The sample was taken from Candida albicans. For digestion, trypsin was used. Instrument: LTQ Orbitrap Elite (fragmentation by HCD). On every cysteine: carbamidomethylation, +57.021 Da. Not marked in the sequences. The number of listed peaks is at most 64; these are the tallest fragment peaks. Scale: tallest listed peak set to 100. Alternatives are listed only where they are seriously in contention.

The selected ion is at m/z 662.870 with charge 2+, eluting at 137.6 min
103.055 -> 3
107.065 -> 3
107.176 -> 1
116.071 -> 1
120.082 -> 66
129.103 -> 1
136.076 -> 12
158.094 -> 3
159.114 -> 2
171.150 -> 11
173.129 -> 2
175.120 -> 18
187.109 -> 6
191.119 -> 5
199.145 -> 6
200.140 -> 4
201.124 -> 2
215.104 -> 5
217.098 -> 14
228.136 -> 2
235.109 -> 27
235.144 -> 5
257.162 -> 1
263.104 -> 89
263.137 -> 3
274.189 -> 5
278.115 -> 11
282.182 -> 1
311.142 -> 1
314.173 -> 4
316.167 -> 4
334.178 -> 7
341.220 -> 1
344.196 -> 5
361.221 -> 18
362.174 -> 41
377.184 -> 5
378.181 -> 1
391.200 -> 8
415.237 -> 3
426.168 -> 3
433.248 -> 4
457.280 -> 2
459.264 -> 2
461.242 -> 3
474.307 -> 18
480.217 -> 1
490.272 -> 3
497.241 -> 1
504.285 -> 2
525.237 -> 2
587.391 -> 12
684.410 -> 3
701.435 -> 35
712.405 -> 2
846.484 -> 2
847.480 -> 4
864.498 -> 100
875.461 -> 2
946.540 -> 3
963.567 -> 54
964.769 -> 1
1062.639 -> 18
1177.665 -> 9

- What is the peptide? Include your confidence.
  FDVVYNLLSVR - 99%

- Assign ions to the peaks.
  120.082 is immonium F; 136.076 is immonium Y; 158.094 is y1-NH3; 159.114 is internal SV-CO; 171.150 is internal VV-CO; 173.129 is internal LS-CO; 175.120 is y1; 187.109 is internal SV; 199.145 is internal VV; 200.140 is internal NL-CO; 201.124 is internal LS; 215.104 is internal DV; 228.136 is internal NL; 235.109 is a2; 257.162 is y2-NH3; 263.104 is b2; 274.189 is y2; 278.115 is internal YN; 314.173 is internal DVV; 334.178 is a3; 341.220 is internal NLL; 344.196 is y3-NH3; 361.221 is y3; 362.174 is b3; 377.184 is internal VYN; 391.200 is internal YNL; 433.248 is a4; 457.280 is y4-NH3; 461.242 is b4; 474.307 is y4; 490.272 is internal VYNL; 504.285 is internal YNLL; 587.391 is y5; 684.410 is y6-NH3; 701.435 is y6; 846.484 is y7-H2O; 847.480 is y7-NH3; 864.498 is y7; 946.540 is y8-NH3; 963.567 is y8; 1062.639 is y9; 1177.665 is y10

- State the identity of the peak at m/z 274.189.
  It is y2 at m/z 274.189: the last 2 residues (VR), charge 1+.

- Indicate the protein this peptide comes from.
  NADH dehydrogenase [ubiquinone] iron-sulfur protein 3, mitochondrial (ALI1, A0A1D8PJ73), residues 134 to 144.

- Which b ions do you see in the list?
  b2, b3 and b4.

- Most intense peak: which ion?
  m/z 864.498 represents y7, namely the last 7 residues (YNLLSVR), charge 1+.